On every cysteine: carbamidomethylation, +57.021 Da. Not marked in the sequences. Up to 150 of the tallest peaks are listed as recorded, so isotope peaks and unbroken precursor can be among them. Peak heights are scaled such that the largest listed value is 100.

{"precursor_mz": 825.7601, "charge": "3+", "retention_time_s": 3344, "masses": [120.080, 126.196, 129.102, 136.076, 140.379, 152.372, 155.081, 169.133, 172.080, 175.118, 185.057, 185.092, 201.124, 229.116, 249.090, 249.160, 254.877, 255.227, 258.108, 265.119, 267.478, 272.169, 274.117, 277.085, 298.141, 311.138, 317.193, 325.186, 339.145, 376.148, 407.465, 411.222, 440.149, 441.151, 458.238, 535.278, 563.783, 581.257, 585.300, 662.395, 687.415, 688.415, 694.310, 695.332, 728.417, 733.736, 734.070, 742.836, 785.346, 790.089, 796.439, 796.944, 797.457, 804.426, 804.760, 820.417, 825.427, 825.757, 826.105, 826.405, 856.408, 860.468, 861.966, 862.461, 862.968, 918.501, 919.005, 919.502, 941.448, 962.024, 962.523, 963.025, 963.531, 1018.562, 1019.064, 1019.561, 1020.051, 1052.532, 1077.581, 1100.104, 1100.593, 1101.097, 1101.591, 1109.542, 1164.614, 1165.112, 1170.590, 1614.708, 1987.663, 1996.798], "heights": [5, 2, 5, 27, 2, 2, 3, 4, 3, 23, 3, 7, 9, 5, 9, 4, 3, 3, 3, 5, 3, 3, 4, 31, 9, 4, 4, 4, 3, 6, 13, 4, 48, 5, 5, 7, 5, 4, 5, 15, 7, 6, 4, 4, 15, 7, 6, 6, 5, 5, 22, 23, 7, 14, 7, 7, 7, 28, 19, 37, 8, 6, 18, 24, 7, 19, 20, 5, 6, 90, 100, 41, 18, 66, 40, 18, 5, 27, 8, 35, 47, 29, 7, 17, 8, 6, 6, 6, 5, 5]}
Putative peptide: M(ox)EYLSLMHAIVRTTPYLQHR, 0.90
Theoretical neutral mass: 2474.2563 Da
Precursor mass error: +0.9 ppm
Explained intensity: 63%
Backbone bonds with an ion: 8 of 19
Protein's organism: Homo sapiens
Precursor neutral mass: 2474.258 Da
Order not shown by the fragments: H8-H19
Fragment annotation:
ion	m/z
y16 2+ isotope	962.523
y16 2+	962.024
y17 2+	1018.562
b3	440.149
y16 2+ 2nd isotope	963.025
y17 2+ isotope	1019.064
y18 2+	1100.104
b2	277.085
precursor 3+	825.757
immonium Y	136.076
y14 2+ isotope	862.461
y13 2+ isotope	796.944
y1	175.118
y13 2+	796.439
y15 2+ isotope	919.005
y15 2+	918.501
y14 2+	861.966
y17 2+ 2nd isotope	1019.561
y16 2+ 3rd isotope	963.531
precursor-CH4SO 3+	804.426
int(LS)	201.124
a2	249.090
y19 2+	1164.614
y14 2+ 2nd isotope	862.968
y18 3+	733.736
precursor-CH4SO 3+ isotope	804.760
y19 2+ isotope	1165.112
b3-CH4SO	376.148
y18 3+ isotope	734.070
b3 isotope	441.151
y15 2+ 2nd isotope	919.502

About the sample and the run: Sampled organism(s): Homo sapiens. Digestion enzyme: trypsin. Fragmentation was done with HCD.